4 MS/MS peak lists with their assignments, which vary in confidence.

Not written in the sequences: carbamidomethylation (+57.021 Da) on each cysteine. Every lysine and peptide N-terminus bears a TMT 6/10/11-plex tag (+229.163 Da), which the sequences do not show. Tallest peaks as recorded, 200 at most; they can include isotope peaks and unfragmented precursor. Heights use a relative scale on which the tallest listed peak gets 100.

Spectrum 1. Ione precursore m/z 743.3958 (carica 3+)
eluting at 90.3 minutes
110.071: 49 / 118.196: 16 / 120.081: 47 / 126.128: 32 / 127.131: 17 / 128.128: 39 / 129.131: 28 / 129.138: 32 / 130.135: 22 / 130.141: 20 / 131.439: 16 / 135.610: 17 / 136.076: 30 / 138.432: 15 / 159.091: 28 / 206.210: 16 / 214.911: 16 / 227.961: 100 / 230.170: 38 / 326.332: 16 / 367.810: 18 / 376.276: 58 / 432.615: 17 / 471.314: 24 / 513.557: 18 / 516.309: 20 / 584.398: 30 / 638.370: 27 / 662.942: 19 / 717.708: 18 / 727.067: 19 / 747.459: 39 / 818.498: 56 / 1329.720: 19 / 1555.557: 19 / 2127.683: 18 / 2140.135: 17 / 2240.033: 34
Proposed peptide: QLLYAPMTEQWFDK
Match confidence: 80%
Lower-ranked matches: another sequence or form (prob. 20%)
Explained peaks: F immonium = 120.08; tag reporter = 126.13; tag reporter = 127.13; tag reporter = 128.13; tag reporter = 129.13; tag reporter = 129.14; tag reporter = 130.14; tag reporter = 130.14; Y immonium = 136.08; W immonium = 159.09; cleaved tag = 230.17; y1 = 376.28; b2 = 471.31; b3 = 584.40; y3 = 638.37; b4 = 747.46; b5 = 818.50

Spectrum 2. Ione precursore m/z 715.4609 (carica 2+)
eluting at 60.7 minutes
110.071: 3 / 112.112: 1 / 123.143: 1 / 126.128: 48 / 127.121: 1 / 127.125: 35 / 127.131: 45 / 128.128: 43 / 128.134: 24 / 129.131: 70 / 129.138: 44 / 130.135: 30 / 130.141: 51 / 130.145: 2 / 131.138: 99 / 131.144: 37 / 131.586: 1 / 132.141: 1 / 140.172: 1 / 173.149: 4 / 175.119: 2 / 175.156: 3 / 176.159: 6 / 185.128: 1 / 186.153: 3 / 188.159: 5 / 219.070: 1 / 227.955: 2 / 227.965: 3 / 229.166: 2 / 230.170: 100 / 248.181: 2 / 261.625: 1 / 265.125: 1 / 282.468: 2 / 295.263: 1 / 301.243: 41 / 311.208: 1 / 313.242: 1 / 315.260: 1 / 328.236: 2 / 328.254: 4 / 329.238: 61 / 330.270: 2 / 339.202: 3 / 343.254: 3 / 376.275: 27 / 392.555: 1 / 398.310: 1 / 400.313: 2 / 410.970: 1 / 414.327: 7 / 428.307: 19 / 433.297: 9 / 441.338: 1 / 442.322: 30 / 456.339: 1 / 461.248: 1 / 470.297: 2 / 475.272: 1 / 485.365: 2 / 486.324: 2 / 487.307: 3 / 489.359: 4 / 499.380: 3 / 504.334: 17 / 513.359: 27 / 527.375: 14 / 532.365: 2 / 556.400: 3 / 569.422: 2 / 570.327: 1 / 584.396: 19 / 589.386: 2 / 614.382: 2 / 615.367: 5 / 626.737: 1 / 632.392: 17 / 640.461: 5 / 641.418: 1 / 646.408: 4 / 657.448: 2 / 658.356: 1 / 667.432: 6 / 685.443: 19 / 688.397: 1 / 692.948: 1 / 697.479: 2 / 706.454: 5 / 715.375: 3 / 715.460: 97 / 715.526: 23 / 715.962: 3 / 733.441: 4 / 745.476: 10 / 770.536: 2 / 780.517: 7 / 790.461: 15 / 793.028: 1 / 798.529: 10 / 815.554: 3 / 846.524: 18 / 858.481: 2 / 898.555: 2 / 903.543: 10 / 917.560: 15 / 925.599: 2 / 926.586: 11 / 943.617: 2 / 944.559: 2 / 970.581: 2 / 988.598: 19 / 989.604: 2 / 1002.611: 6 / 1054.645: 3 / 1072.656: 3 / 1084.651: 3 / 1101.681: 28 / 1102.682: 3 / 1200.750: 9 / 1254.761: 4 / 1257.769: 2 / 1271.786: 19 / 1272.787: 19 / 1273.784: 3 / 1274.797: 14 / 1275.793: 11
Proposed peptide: VVVLGSGGVGK
Match confidence: 99%
Explained peaks: tag reporter = 126.13; tag reporter = 127.12; tag reporter = 127.13; tag reporter = 127.13; tag reporter = 128.13; tag reporter = 128.13; tag reporter = 129.13; tag reporter = 129.14; tag reporter = 130.14; tag reporter = 130.14; tag reporter = 130.15; tag reporter = 131.14; tag reporter = 131.14; tag reporter 13C = 132.14; cleaved tag = 230.17; a1 = 301.24; b1 = 329.24; y1 = 376.28; a2 = 400.31; b2 = 428.31; y2 = 433.30; a3 = 499.38; b3 = 527.38; y3 = 532.37; y4 = 589.39; b4 = 640.46; y5 = 646.41; b5 = 697.48; parent-H2O^2 = 706.45; parent^2 = 715.46; parent^2 13C = 715.96; y6 = 733.44; y7 = 790.46; b8 = 898.56; y8 = 903.54; y9 = 1002.61; b10 = 1054.65; y10-NH3 = 1084.65; y10 = 1101.68; y10 13C = 1102.68
Probable co-eluting peptide: VIAATLQQK/2 at m/z 715.46, with b2 = 442.32; y2 = 504.33; b3 = 513.36; b4 = 584.40; y3 = 632.39; b5 = 685.44; y4 = 745.48; b6 = 798.53; y5 = 846.52; y6 = 917.56; b7 = 926.59; y7 = 988.60

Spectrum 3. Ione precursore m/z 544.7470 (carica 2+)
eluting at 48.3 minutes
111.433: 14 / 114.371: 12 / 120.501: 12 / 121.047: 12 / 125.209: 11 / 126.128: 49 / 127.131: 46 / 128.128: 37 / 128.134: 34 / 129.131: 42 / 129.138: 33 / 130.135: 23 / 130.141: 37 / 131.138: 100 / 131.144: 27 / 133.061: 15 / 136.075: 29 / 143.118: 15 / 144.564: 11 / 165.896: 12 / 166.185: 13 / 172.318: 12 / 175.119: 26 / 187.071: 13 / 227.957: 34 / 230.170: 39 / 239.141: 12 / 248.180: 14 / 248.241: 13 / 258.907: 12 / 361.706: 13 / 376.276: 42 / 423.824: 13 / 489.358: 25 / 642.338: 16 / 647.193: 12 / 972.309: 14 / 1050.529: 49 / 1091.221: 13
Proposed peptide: not identified

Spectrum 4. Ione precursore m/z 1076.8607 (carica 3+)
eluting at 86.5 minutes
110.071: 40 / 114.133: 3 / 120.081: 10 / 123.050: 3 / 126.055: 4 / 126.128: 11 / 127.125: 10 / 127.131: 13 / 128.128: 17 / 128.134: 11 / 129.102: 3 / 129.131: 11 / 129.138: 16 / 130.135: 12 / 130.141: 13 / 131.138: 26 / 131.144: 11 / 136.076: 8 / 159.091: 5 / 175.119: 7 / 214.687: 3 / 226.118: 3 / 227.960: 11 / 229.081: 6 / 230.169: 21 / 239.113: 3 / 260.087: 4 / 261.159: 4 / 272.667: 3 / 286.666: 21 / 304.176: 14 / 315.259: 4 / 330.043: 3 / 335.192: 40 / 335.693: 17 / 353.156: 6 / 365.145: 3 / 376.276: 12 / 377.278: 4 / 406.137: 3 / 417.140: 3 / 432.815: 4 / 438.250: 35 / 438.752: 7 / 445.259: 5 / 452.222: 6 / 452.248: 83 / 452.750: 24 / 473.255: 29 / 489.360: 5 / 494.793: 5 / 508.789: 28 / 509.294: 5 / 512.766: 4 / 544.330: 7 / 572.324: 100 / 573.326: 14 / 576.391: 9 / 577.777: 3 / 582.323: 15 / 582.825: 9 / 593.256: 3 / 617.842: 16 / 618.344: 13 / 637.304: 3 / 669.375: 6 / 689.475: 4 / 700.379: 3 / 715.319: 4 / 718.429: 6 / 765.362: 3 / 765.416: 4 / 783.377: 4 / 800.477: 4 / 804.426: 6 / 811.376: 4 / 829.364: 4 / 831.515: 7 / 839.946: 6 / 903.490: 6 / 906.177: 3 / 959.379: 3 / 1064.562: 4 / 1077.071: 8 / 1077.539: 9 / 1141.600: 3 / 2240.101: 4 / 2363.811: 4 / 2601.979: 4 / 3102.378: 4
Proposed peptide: not identified

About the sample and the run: The sample derives from Drosophila melanogaster. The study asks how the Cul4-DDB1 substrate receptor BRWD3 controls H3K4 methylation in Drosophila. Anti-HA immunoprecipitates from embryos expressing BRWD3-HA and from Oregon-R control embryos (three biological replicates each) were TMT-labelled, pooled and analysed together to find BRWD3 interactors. Protease for the digest: trypsin. The instrument was Orbitrap Fusion, and the fragmentation method was HCD.